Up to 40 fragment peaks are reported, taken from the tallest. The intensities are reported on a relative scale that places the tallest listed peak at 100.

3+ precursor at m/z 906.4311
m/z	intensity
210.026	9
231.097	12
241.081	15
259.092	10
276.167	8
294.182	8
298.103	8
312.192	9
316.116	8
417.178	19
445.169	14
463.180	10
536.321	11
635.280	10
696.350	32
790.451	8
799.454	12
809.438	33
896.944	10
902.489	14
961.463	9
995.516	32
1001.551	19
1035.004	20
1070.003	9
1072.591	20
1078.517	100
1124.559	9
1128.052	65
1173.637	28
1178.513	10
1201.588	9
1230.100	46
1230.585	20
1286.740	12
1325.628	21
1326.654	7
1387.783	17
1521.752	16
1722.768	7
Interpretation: EEGFVSFERDPVSNEWLC[+57.0215]FITR (confidence 0.99)
Elemental formula: C122H177N31O38S | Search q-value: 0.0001 | Residues whose order the peaks leave open: R9-D10, P11-V12, S13-N14, F19-I20, T21-R22
Peak assignments:
210.026	9	?
231.097	12	a(2)
241.081	15	b(2)-H2O
259.092	10	b(2)
276.167	8	y(2)
294.182	8	?
298.103	8	b(3)-H2O
312.192	9	?
316.116	8	b(3)
417.178	19	?
445.169	14	b(4)-H2O
463.180	10	b(4)
536.321	11	y(4)
635.280	10	?
696.350	32	y(5)
790.451	8	?
799.454	12	?
809.438	33	y(6)
896.944	10	y(14)(2+)
902.489	14	?
961.463	9	y(15)(2+)
995.516	32	y(7)
1001.551	19	?
1035.004	20	y(16)(2+)
1070.003	9	y(17)-NH3(2+)
1072.591	20	?
1078.517	100	y(17)(2+)
1124.559	9	y(8)
1128.052	65	y(18)(2+)
1173.637	28	?
1178.513	10	b(10)-H2O
1201.588	9	y(19)(2+)
1230.100	46	y(20)(2+)
1230.585	20	?
1286.740	12	?
1325.628	21	y(10)
1326.654	7	?
1387.783	17	?
1521.752	16	y(12)
1722.768	7	b(15)

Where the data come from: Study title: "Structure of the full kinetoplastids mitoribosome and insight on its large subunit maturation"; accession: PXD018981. The study covers Leishmania tarentolae and Trypanosoma cruzi cruzi. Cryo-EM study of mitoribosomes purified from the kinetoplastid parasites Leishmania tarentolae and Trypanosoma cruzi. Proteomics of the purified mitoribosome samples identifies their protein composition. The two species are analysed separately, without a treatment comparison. Digestion protease: trypsin. MS instrument: Q Exactive.